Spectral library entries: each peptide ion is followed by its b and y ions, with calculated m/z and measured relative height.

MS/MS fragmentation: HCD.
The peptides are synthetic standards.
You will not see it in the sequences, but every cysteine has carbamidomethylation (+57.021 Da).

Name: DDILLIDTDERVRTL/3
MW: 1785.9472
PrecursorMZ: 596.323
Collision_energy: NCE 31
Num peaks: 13
132.102 10 y(1)
231.061 11 b(2)
322.714 2 y(5)^2
344.145 29 b(3)
387.235 12 y(6)^2
457.229 9 b(4)
495.272 18 y(8)^2
552.786 16 y(9)^2
570.313 2 b(5)
609.328 56 y(10)^2
665.870 100 y(11)^2
722.412 88 y(12)^2
778.954 12 y(13)^2

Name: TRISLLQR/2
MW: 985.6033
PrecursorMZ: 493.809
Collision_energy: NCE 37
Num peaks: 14
175.119 81 y(1)
258.156 23 b(2)
303.178 9 y(2)
342.724 1 b(6)^2
371.240 3 b(3)
416.262 16 y(3)
443.285 12 y(7)^2
458.272 15 b(4)
529.346 19 y(4)
571.356 60 b(5)
616.378 87 y(5)
684.440 56 b(6)
729.462 100 y(6)
812.499 25 b(7)

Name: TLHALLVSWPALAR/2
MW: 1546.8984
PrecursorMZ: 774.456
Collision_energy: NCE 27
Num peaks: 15
175.119 95 y(1)
352.198 55 b(3)
423.235 44 b(4)
511.295 17 b(9)^2
527.330 15 y(5)
536.319 70 b(5)
649.403 57 b(6)
667.391 84 y(12)^2
713.409 43 y(6)
748.472 46 b(7)
800.441 100 y(7)
899.510 96 y(8)
1012.594 81 y(9)
1125.678 60 y(10)
1196.715 54 y(11)

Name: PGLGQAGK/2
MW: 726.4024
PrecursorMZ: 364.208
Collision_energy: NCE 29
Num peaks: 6
147.113 1 y(1)
155.081 10 b(2)
268.166 1 b(3)
460.251 8 y(5)
573.336 17 y(6)
630.357 100 y(7)

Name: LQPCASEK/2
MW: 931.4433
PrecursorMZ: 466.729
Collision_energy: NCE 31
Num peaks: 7
147.113 13 y(1)
242.150 24 b(2)
346.158 5 y(6)^2
363.187 3 y(3)
434.225 11 y(4)
594.255 5 y(5)
691.308 100 y(6)